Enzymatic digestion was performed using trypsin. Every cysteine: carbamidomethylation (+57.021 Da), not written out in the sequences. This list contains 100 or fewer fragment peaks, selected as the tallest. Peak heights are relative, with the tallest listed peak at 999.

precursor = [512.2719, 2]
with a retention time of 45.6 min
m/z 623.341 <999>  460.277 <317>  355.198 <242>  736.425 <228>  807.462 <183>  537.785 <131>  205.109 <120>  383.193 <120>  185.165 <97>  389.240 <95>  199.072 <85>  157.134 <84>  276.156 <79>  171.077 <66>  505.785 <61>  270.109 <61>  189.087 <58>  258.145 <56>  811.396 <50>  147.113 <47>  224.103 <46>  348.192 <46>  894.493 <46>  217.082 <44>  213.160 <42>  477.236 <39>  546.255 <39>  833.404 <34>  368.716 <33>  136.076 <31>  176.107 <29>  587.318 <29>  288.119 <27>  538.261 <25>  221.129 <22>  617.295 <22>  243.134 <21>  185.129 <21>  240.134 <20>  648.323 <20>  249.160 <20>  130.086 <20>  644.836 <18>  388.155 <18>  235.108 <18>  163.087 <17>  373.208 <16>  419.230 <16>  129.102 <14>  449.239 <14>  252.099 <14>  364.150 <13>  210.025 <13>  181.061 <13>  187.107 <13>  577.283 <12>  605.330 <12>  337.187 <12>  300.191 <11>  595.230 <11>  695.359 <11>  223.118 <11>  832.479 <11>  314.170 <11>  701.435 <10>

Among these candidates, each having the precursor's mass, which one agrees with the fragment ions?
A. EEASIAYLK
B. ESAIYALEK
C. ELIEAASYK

Best fit: B
In terms of matched b and y ions, the counts are 2 for A, 11 for B and 3 for C.

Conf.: almost certain, 99%
Fragment annotation: y1 at 147.113, y2 at 276.156, y3 at 389.240, y4 at 460.277, y5 at 623.341, y6 at 736.425, y6^2 at 368.716, y7 at 807.462, y8 at 894.493, b2 at 217.082, b3 at 288.119, y1-H2O at 129.102, y1-NH3 at 130.086, y2-H2O at 258.145, y5-H2O at 605.330, b2-H2O at 199.072, b3-H2O at 270.109, b4-H2O at 383.193, b5-H2O at 546.255, b6-H2O at 617.295, a2 at 189.087, int. AI-CO at 157.134, int. AI at 185.129, int. YA at 235.108, int. LE at 243.134, int. ALE at 314.170, int. AIY at 348.192, int. AIYA at 419.230, int. YALE at 477.236, immonium Y at 136.076